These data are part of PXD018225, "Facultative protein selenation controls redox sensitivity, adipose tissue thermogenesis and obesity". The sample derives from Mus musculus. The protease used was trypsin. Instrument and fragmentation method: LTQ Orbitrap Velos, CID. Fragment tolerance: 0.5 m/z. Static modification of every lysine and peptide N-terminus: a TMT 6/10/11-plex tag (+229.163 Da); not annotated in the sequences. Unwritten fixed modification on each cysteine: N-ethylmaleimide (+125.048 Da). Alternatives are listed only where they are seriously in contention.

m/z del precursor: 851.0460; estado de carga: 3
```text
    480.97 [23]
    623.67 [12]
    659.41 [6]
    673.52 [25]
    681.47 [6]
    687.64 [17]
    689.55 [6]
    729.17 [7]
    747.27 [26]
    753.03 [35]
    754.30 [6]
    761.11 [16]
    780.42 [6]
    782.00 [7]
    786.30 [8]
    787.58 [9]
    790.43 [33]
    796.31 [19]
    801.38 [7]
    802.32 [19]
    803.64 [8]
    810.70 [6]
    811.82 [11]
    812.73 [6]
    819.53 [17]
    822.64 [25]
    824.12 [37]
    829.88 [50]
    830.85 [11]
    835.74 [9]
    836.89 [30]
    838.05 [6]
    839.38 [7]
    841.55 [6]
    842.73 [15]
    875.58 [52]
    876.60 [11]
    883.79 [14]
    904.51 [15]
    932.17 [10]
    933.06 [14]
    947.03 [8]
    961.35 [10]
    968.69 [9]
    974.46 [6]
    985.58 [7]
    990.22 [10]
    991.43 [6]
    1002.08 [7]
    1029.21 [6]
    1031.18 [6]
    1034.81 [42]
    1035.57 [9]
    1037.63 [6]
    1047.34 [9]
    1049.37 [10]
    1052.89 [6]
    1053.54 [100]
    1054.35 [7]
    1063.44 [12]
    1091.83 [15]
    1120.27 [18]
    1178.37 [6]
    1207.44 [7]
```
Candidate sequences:
* EEKDPGMGAMGGMGGGM(ox)GGGM(ox)F [0.55]
* EEKDPGMGAMGGM(ox)GGGMGGGM(ox)F [0.30]
* EEKDPGMGAM(ox)GGMGGGMGGGM(ox)F [0.10]
Protein: 60 kDa heat shock protein, mitochondrial (Hspd1, P63038) | Protein positions: 552-573 | Species: Mus musculus
Peak labels (top candidate):
| m/z | ion |
|---|---|
| 480.97 | b4^2 |
| 623.67 | b7^2 |
| 687.64 | b9^2 |
| 753.03 | b10^2 |
| 802.32 | y9 |
| 875.58 | b13^2 |
| 961.35 | b16^2 |
| 990.22 | y11 |
| 1034.81 | b17^2 |
| 1047.34 | y12 |
| 1063.44 | b18^2 |
| 1091.83 | b19^2 |
| 1120.27 | b20^2 |
| 1178.37 | y13 |